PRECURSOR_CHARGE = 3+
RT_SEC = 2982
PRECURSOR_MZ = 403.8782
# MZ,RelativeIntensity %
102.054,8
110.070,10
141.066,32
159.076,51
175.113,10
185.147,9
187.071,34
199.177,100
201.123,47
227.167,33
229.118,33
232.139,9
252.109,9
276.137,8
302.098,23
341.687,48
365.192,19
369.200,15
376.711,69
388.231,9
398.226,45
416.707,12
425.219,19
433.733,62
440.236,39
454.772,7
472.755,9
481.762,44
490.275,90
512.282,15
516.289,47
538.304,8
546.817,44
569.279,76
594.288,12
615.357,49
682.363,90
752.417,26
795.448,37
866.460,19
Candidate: GEDIILEAHGR
P(correct): 99%
Other contenders: none close
PTMs: none; Chemical formula: C51H84N16O18; Theoretical neutral mass: 1208.6149 Da; Precursor mass error: -1.8 ppm; Matched intensity: 39%; Bond coverage: 8 of 10; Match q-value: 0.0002
Annotated peaks: {"imm E": 102.05, "imm H": 110.07, "a2": 159.08, "b2": 187.07, "y2": 232.14, "y5-H2O++": 276.14, "b3": 302.10, "y6++": 341.69, "y3": 369.20, "y7++": 398.23, "y4": 440.24, "y8++": 454.77, "y9++": 512.28, "y5": 569.28, "y6": 682.36, "y7": 795.45}
Probably mixed in: LIINHVQVNR (3+, m/z 402.57): y3 388.23, y4 516.29, y5 615.36, y6 752.42, y7 866.46

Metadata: Material from Paramecium triaurelia was analysed. Sample details: strain: 51; material: whole cells; time: about 1.5 h before onset of autogamy; extract: anti-FLAG immunoprecipitation. Proteins were digested with trypsin. Mass spectrometer: LTQ Orbitrap Elite.